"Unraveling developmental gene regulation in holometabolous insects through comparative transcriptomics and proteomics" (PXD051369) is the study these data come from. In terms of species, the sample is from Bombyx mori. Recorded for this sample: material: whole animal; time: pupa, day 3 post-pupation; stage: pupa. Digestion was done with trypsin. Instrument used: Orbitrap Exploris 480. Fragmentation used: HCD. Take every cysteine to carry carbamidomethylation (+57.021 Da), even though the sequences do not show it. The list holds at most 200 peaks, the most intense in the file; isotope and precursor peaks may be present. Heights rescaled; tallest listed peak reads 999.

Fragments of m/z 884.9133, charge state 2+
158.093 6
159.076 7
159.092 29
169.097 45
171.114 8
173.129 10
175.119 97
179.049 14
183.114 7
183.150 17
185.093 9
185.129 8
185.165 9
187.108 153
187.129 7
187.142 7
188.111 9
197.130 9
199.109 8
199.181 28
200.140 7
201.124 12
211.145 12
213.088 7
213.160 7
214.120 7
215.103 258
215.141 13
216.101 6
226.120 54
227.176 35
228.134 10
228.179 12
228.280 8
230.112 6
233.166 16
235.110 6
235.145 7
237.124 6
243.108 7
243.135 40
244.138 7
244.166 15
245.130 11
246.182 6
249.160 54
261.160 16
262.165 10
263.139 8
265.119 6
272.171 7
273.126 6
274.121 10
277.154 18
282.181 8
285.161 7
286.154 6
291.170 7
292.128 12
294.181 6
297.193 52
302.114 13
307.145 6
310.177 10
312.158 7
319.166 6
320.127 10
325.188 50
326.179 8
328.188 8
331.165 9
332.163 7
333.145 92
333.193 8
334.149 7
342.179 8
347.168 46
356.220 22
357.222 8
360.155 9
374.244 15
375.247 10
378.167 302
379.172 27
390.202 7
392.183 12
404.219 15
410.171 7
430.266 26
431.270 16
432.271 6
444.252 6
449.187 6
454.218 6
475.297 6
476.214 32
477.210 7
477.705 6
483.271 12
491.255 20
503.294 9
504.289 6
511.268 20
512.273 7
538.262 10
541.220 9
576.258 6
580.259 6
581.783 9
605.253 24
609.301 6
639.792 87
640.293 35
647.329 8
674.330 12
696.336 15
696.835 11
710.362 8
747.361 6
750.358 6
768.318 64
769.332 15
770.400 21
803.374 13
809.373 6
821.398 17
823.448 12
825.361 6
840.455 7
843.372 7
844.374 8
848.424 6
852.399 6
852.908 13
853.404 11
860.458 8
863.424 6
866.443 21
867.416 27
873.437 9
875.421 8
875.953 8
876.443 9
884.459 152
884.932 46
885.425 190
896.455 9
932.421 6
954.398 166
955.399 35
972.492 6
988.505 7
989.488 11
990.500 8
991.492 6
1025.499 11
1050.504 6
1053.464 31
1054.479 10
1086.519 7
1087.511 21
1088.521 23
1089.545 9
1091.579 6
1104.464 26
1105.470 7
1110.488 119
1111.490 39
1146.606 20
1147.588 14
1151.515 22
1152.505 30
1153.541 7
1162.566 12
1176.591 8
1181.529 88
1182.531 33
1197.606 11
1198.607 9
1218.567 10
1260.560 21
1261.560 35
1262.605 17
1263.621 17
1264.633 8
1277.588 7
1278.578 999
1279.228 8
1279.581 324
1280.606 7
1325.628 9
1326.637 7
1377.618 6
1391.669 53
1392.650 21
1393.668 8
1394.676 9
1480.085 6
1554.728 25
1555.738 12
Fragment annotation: 175.119 [y1 +R], 347.168 [y3 +GD], 476.214 [y4 +E], 605.253 [y5 +E], 768.318 [y6 +Y], 954.398 [y7 +W], 477.705 [y7^2], 1053.464 [y8 +V], 1110.488 [y9 +G], 1181.529 [y10 +A], 1278.578 [y11 +P], 639.792 [y11^2], 1391.669 [y12 +L], 696.336 [y12^2], 1554.728 [y13 +Y], 215.103 [b2 +DV], 378.167 [b3 +Y], 491.255 [b4 +L], 158.093 [y1-NH3], 1260.560 [y11-H2O], 1261.560 [y11-NH3], 360.155 [b3-H2O], 187.108 [a2], 169.097 [internal PA], 183.150 [internal LP-CO], 211.145 [internal LP], 226.120 [internal PAG], 228.134 [internal AGV], 235.145 [internal VY-CO], 249.160 [internal YL-CO], 263.139 [internal VY], 277.154 [internal YL], 282.181 [internal LPA], 286.154 [internal VW], 325.188 [internal PAGV], 511.268 [internal PAGVW], 674.330 [internal PAGVWY], 159.092 [imm. W], 188.111 [a2 M+1], 379.172 [b3 M+1], 512.273 [internal PAGVW M+1], 640.293 [y11^2 M+1], 696.835 [y12^2 M+1], 955.399 [y7 M+1], 1111.490 [y9 M+1], 1182.531 [y10 M+1], 1279.581 [y11 M+1], 1555.738 [y13 M+1]
Call: DVYLPAGVWYEEGDR (firm)
Modifications: none; Elemental formula: C81H113N19O26; Calculated monoisotopic mass: 1767.8104 Da; Precursor mass error: +0.9 ppm; Explained intensity: 63%; Cleavages seen: 12 of 14; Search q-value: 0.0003; Order taken from the database: D1-V2, G13-D14